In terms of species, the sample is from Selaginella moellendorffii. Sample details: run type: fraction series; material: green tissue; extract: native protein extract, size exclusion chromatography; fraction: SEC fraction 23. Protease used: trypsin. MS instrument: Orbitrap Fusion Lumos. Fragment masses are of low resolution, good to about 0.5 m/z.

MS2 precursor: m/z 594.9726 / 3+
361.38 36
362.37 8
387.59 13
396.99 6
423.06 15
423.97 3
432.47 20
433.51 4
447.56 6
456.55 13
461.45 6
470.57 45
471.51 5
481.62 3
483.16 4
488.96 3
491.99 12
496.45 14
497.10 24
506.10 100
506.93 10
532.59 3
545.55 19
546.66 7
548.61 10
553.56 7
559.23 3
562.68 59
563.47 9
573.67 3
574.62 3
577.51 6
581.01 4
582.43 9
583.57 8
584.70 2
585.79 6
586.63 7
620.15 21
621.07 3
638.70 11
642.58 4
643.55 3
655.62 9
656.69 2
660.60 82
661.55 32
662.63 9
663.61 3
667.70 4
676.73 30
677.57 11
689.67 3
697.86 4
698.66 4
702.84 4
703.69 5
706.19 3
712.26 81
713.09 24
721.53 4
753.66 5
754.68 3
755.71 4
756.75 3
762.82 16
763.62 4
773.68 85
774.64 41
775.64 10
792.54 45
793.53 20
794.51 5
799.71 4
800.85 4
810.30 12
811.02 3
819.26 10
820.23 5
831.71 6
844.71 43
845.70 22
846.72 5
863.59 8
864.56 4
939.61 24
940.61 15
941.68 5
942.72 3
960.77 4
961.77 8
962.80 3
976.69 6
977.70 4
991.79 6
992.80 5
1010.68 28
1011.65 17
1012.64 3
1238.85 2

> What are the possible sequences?
SHYAFDAFALDIATLK, probability 99%

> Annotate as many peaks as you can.
y3: 361.38
y3 iso1: 362.37
y7++: 387.59
y8++: 423.06
y4: 432.47
y4 iso1: 433.51
b8++: 470.57
y9++: 496.45
b9++: 506.10
y5: 545.55
y5 iso1: 546.66
b10++: 562.68
b11++: 620.15
y6-H2O: 642.58
y6: 660.60
y6 iso1: 661.55
b12++: 676.73
y13++: 698.66
b13++: 712.26
b6: 721.53
b14++: 762.82
y7: 773.68
y7 iso1: 774.64
b7: 792.54
b7 iso1: 793.53
b15-H2O++: 810.30
b15++: 819.26
y8: 844.71
y8 iso1: 845.70
b8: 939.61
b8 iso1: 940.61
y9: 991.79
b9: 1010.68
b9 iso1: 1011.65
b11: 1238.85